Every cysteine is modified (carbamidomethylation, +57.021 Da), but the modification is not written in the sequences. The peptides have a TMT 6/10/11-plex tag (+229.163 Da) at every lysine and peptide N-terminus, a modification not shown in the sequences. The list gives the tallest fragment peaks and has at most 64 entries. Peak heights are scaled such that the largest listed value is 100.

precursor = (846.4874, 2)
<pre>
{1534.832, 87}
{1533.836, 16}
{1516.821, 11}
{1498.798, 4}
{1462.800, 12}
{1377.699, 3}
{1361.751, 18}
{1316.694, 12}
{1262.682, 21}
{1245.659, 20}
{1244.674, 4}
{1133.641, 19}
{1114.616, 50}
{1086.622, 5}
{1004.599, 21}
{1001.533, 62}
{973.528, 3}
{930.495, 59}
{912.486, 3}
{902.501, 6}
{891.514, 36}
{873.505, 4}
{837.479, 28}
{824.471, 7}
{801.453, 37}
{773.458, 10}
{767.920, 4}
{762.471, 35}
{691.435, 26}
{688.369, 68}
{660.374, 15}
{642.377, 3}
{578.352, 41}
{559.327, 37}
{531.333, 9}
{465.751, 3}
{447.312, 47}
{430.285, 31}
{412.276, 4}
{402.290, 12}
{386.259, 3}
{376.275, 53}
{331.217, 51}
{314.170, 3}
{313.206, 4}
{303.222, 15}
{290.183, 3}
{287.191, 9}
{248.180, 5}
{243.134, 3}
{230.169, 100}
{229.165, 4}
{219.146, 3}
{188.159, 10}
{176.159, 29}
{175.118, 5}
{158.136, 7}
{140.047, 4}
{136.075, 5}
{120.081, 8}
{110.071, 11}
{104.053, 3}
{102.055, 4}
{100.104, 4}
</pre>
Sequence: TVEEIEALMAK - 0.99
Mods: only the fixed ones
Monoisotopic mass: 1690.9581 Da
Error: +1.3 ppm
Share of listed intensity explained: 78%
From protein: Peptidase M24 domain-containing protein (NEMVEDRAFT_v1g144209, A7T3C5)
Protein positions: 198-208
Species: Nematostella vectensis
Order not fixed by the main ion series: none
Ion assignments: 376.275 y_1 | 447.312 y_2 | 578.352 y_3 | 691.435 y_4 | 762.471 y_5 | 891.514 y_6 | 1004.599 y_7 | 1133.641 y_8 | 1262.682 y_9 | 1361.751 y_10 | 331.217 b_1 | 430.285 b_2 | 559.327 b_3 | 688.369 b_4 | 801.453 b_5 | 930.495 b_6 | 1001.533 b_7 | 1114.616 b_8 | 1245.659 b_9 | 1316.694 b_10 | 873.505 y_6-H2O | 1244.674 y_9-H2O | 412.276 b_2-H2O | 912.486 b_6-H2O | 303.222 a_1 | 402.290 a_2 | 531.333 a_3 | 660.374 a_4 | 773.458 a_5 | 902.501 a_6 | 1086.622 a_8 | 837.479 prec-H2O++ | 243.134 int. EI | 314.170 int. IEA | 102.055 immonium E | 104.053 immonium M | 230.169 whole tag

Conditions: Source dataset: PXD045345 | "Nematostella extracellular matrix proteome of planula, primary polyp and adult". The sample comes from Nematostella vectensis. The sample: material: decellularized mesoglea (extracellular matrix). The digesting enzyme was trypsin. The data come from Q Exactive.